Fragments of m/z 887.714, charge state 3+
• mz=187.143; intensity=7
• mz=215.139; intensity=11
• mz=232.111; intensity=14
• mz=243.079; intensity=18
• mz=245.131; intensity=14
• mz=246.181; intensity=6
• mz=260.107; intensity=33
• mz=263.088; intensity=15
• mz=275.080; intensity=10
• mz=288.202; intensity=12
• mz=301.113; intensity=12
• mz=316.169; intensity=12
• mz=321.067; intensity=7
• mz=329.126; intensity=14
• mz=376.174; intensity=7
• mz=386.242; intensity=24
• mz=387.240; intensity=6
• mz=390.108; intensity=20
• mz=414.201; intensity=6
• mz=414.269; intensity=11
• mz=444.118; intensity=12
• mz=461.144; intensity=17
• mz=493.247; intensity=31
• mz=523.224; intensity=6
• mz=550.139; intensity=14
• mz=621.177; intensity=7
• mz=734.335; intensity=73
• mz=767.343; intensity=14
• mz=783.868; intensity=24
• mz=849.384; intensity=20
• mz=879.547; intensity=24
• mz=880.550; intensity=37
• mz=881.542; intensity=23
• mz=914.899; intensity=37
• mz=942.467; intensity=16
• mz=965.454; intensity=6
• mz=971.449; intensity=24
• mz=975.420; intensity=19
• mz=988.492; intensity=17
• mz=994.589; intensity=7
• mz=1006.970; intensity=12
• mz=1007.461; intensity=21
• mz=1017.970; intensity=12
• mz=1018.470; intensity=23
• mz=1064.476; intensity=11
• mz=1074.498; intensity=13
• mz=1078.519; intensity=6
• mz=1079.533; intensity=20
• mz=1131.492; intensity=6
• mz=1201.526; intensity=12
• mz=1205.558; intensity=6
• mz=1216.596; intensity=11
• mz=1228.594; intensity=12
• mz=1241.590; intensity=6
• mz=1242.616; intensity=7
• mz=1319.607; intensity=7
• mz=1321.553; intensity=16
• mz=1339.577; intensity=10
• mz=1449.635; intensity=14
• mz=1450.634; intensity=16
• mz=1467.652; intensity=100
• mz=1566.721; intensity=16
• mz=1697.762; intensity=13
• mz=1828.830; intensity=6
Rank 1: VC(cam)C(cam)NDALMMVPFSERDQDSC(cam)VK, probability 0.99
Mods: carbamidomethylation on C2, carbamidomethylation on C3 and carbamidomethylation on C20
Chemical formula: C107H173N31O38S5
Theoretical neutral mass: 2660.1161 Da
Share of listed intensity explained: 58%
Bonds covered: 11 of 21
Precursor neutral mass: 2660.120 Da
Order not fixed by the main ion series: V1-C2, C3-N4, P11-E14, R15-D18, S19-C20, V21-K22
Fragment assignments: 246.181: y2+; 493.247: y4+; 1007.461: y8+; 1467.652: y12+; 734.335: y12++; 1566.721: y13+; 783.868: y13++; 1697.762: y14+; 849.384: y14++; 1828.830: y15+; 914.899: y15++; 971.449: y16++; 1006.970: y17++; 1064.476: y18++; 1201.526: y20++; 260.107: b2+; 1449.635: y12-H2O+; 1450.634: y12-NH3+; 232.111: a2+; 245.131: int. LM; 263.088: int. MM; 275.080: int. C(cam)N; 301.113: int. NDA; 316.169: int. ALM; 321.067: int. C(cam)C(cam); 376.174: int. LMM; 390.108: int. C(cam)ND; 414.201: int. NDAL; 461.144: int. C(cam)NDA; 550.139: int. C(cam)C(cam)ND
Probable second peptide in the scan: HAGQEPFPTIYVDGADGQNFEPAAK, charge 3, m/z 887.08; its peaks: 386.242: y4+; 523.224: b5+; 965.454: b9+; 1241.590: b11+

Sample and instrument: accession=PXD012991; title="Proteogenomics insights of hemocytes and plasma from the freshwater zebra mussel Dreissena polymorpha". Material from Dreissena polymorpha was analysed. Proteolysis was carried out with trypsin. Note that the instrument was Q Exactive.